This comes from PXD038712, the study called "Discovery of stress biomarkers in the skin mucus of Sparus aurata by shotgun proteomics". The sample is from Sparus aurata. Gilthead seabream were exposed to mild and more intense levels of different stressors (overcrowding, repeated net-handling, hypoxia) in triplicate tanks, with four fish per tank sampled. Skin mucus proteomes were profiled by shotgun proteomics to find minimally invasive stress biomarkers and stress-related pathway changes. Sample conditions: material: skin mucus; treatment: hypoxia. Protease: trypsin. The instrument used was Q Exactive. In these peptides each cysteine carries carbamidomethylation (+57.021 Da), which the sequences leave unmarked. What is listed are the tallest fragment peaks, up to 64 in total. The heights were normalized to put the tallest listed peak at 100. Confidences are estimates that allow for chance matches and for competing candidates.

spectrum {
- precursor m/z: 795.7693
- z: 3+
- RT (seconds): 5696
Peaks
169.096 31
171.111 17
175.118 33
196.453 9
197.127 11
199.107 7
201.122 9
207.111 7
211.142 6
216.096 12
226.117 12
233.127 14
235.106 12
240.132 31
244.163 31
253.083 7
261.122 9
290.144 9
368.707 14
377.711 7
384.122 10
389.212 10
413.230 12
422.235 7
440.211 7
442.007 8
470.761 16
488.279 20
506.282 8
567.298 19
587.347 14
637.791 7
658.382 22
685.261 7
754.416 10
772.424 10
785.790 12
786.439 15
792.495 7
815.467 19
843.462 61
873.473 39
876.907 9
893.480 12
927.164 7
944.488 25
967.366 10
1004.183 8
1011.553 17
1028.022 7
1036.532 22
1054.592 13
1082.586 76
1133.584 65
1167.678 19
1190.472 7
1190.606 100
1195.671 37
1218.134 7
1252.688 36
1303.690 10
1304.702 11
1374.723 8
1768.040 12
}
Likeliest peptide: RIVNTTSAPAAIGPYSQAVVVDR
Conf.: almost certain
Lower-ranked matches: none
Molecular formula: C104H173N31O33 | Theoretical neutral mass: 2384.2812 Da | Mass error: +2.0 ppm | Backbone bonds with an ion: 16 of 22 | Organism: Sparus aurata | Precursor neutral mass: 2384.286 Da | Order not fixed by the main ion series: R1-S7
Identified fragments:
1190.606  y11
1082.586  b11
1133.584  y10
843.462  b8
873.473  y8
1195.671  b12
1252.688  b13
175.118  y1
169.096  internal AP
240.132  internal APA
658.382  y6
1036.532  y9
488.279  y4
1167.678  a12
815.467  a8
567.298  y10^2+
1011.553  b10
171.111  internal IG
470.761  b9^2+
786.439  y7
587.347  y5
233.127  internal PY-CO
1054.592  a11
216.096  internal NT
413.230  b8-H2O^2+
1304.702  y12 isotope
772.424  b7
1303.690  y12
754.416  b7-H2O
389.212  y3
261.122  internal PY
290.144  y2
506.282  b10^2+
1374.723  y13
422.235  b8^2+
377.711  b7-H2O^2+